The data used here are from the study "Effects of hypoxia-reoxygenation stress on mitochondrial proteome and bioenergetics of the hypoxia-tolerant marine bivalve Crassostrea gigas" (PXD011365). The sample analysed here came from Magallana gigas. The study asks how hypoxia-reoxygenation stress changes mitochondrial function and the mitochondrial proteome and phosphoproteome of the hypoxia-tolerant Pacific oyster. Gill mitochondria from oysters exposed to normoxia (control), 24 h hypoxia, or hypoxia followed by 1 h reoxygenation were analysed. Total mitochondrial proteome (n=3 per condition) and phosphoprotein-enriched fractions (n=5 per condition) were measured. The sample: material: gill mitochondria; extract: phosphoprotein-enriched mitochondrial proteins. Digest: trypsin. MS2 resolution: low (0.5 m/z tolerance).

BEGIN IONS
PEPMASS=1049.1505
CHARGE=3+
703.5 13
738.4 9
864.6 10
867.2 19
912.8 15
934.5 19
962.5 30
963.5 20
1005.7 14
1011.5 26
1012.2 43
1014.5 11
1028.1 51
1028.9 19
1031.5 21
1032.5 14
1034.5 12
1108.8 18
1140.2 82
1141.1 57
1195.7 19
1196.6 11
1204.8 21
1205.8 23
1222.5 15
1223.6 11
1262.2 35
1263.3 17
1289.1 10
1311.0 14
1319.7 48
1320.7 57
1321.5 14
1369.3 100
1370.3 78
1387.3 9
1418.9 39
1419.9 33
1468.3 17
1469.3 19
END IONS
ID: IPVVVDDEPEEPTSFFYM(ox)SEDALEKDK (confidence 90%)
Modifications: oxidation on M18 | Molecular formula: C140H209N29O51S | Mass error: -2.4 ppm | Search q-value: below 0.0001 | Protein match: Arb2 domain-containing protein (A0A8W8I7X9) | Position in protein: 96-122 | Organism: Magallana gigas | Measured neutral mass: 3144.430 Da
Annotated peaks: 703.5 = y6, 738.4 = b7, 867.2 = b8, 962.5 = y16^2, 1011.5 = y26^3, 1034.5 = y9, 1140.2 = y19^2, 1195.7 = y20-H2O^2, 1204.8 = y20^2, 1222.5 = b11, 1223.6 = b11 iso1, 1262.2 = y21^2, 1319.7 = y22^2 or b12, 1369.3 = y23^2, 1418.9 = y24^2, 1468.3 = y25^2